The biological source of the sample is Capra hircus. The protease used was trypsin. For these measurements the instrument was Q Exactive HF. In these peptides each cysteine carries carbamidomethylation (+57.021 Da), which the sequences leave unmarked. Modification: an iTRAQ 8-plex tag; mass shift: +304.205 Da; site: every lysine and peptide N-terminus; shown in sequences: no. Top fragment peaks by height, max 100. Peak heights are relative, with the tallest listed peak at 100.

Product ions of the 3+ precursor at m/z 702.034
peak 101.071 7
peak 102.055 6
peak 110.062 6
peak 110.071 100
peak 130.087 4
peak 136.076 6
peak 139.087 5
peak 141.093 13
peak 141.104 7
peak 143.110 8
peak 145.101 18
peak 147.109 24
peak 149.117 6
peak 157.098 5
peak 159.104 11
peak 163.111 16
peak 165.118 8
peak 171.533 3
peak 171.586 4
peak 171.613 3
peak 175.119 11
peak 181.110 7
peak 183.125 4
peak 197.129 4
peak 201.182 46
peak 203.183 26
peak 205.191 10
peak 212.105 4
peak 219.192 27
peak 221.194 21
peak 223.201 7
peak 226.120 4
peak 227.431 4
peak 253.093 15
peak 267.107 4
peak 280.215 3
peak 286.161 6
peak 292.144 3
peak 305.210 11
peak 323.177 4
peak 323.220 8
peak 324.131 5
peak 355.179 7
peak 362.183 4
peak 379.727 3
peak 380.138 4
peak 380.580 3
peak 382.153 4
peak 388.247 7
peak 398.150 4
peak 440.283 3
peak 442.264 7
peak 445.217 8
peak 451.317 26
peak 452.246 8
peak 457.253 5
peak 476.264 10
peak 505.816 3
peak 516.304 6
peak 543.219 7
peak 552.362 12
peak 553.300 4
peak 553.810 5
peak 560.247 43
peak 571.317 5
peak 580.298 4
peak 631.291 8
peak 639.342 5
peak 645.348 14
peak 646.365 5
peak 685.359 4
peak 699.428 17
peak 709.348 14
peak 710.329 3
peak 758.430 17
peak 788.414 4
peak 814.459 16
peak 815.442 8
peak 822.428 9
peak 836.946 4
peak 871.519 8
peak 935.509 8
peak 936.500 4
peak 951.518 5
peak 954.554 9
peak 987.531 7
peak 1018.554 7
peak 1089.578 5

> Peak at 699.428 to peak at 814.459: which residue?
Gap of 115.031 observed, consistent with residue mass 115.027 for aspartate (D).

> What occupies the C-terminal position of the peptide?
K = lysine.

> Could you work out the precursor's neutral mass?
2103.080 Da [(m/z − 1.00728) × 3].

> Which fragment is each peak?
451.317 y1 +K, 552.362 y2 +T, 699.428 y3 +F, 814.459 y4 +D, 951.518 y5 +H, 476.264 y5²⁺, 452.246 b1 +M[+15.9949], 580.298 b2 +Q, 709.348 b3 +E, 822.428 b4 +L, 935.509 b5 +L, 516.304 b2-CH4SO, 645.348 b3-CH4SO, 758.430 b4-CH4SO, 871.519 b5-CH4SO, 1018.554 b6-CH4SO, 324.131 AHD internal, 101.071 immonium Q, 102.055 immonium E, 110.071 immonium H, 305.210 cleaved tag

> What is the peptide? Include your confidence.
#1 M[+15.9949]QELLM[+15.9949]AHDFTK 99%

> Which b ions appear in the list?
b1, b2, b3, b4 and b5.

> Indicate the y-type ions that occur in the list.
y1, y2, y3, y4 and y5.

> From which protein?
EH domain containing 2 (EHD2, A0A452EA50), residues 359 to 370; it is shared, with other genes numbering 2.

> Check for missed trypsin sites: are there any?
No.